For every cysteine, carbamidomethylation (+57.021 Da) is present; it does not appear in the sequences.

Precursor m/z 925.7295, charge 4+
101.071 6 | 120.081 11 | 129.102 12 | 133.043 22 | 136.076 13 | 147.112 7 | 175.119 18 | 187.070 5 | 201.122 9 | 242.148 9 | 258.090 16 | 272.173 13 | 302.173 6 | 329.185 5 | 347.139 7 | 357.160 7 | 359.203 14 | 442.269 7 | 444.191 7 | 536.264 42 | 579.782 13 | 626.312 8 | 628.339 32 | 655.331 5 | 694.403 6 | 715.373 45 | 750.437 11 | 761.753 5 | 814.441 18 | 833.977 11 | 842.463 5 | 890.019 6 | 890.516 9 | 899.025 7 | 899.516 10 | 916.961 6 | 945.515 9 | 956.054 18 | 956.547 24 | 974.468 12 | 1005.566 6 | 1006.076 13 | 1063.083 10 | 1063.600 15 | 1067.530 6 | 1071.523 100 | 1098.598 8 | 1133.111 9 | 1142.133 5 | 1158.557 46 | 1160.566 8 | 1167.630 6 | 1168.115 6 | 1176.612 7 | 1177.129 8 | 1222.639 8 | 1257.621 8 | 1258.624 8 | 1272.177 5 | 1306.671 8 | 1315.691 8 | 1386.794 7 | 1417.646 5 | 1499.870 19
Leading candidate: LSLQLPILHHAYLPSIGGVDASCVSPCVSPTASPR
Probability correct: 0.99
Chemical formula: C163H263N45O49S2
Backbone bonds with an ion: 20 of 34
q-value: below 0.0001
From protein: Gamma-aminobutyric acid type B receptor subunit 2 (Gabbr2, Q80T41)
Taxon: Mus musculus
Precursor neutral mass: 3698.889 Da
Order not fixed by the main ion series: L1-S2, L3-Q4, L5-Y12, P14-I16, P30-A32
Ion assignments:
101.071 6 (immonium Q) | 120.081 11 (?) | 129.102 12 (?) | 133.043 22 (immonium C(cam)) | 136.076 13 (immonium Y) | 147.112 7 (?) | 175.119 18 (y1) | 187.070 5 (internal DA) | 201.122 9 (b2) | 242.148 9 (internal LQ) | 258.090 16 (internal PC) | 272.173 13 (y2) | 302.173 6 (?) | 329.185 5 (?) | 347.139 7 (internal SCV) | 357.160 7 (internal PCV) | 359.203 14 (y3) | 442.269 7 (b4) | 444.191 7 (internal CVSP) | 536.264 42 (y10++) | 579.782 13 (y11++) | 626.312 8 (?) | 628.339 32 (y6) | 655.331 5 (?) | 694.403 6 (?) | 715.373 45 (y7) | 750.437 11 (b13++) | 761.753 5 (b22+++) | 814.441 18 (y8) | 833.977 11 (b15-NH3++) | 842.463 5 (?) | 890.019 6 (b16-H2O++) | 890.516 9 (b16-NH3++) | 899.025 7 (b16++) | 899.516 10 (?) | 916.961 6 (?) | 945.515 9 (?) | 956.054 18 (b18++) | 956.547 24 (b18++ isotope) | 974.468 12 (y9) | 1005.566 6 (b19++) | 1006.076 13 (b19++ isotope) | 1063.083 10 (b20++) | 1063.600 15 (?) | 1067.530 6 (?) | 1071.523 100 (y10) | 1098.598 8 (b21++) | 1133.111 9 (b22-H2O++) | 1142.133 5 (b22++) | 1158.557 46 (y11) | 1160.566 8 (?) | 1167.630 6 (?) | 1168.115 6 (?) | 1176.612 7 (?) | 1177.129 8 (?) | 1222.639 8 (?) | 1257.621 8 (y12) | 1258.624 8 (y12 isotope) | 1272.177 5 (?) | 1306.671 8 (b25-NH3++) | 1315.691 8 (?) | 1386.794 7 (b12) | 1417.646 5 (y13) | 1499.870 19 (b13)

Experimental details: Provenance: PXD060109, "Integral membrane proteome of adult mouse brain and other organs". Taxon: Mus musculus. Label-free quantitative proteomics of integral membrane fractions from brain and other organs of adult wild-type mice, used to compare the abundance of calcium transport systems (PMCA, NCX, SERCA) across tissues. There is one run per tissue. Experimental condition: genotype: wild type; material: forebrain; extract: integral membrane fraction (carbonate-extracted); time: adult. The enzyme used for digestion was trypsin.